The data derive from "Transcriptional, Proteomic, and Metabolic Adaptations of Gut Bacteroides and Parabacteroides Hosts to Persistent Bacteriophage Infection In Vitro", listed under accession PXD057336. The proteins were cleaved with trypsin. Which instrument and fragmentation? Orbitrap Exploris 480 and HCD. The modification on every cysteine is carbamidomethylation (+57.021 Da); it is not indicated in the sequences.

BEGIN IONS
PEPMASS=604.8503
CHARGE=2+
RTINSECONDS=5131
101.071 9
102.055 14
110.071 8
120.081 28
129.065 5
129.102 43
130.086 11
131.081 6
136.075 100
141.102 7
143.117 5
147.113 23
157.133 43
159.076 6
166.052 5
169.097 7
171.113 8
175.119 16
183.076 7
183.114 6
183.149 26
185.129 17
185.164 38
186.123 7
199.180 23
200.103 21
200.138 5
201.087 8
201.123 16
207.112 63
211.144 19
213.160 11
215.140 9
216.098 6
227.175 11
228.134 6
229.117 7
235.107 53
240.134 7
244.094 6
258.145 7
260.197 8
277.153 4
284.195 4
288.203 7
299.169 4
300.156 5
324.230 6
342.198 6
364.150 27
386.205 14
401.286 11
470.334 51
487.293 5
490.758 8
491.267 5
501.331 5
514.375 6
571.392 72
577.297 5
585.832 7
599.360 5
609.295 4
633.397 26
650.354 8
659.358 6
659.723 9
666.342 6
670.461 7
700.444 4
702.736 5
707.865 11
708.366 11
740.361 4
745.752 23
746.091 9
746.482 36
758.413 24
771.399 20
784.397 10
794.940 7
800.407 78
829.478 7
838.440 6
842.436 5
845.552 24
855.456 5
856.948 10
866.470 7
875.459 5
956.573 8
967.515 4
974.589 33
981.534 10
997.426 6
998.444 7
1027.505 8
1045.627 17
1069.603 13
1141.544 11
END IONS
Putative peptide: YAEVLYPLIK
Certainty: 99%
Runners-up: none
Elemental formula: C60H93N11O15; Theoretical neutral mass: 1207.6853 Da; Intensity explained: 37%; Cleavages seen: 8 of 9; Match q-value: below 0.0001; Precursor neutral mass: 1207.686 Da; Order not shown by the fragments: P7-L8
Peak assignments: 102.055 = imm(E); 129.102 = y1-H2O; 130.086 = y1-NH3; 136.075 = imm(Y); 147.113 = y1; 207.112 = a2; 235.107 = b2; 260.197 = y2; 300.156 = internal AEV; 324.230 = internal PLI; 364.150 = b3; 470.334 = y4; 487.293 = internal LYPL; 633.397 = y5; 746.482 = y6; 845.552 = y7; 956.573 = y8-H2O; 974.589 = y8; 1045.627 = y9
Likely also present: KLLDQGEAGDNVGLLLR [z=3] - 175.119 = y1; 288.203 = y2; 401.286 = y3; 514.375 = y4; 571.392 = y5; 670.461 = y6; 855.456 = b8; 1027.505 = b10; 1141.544 = b11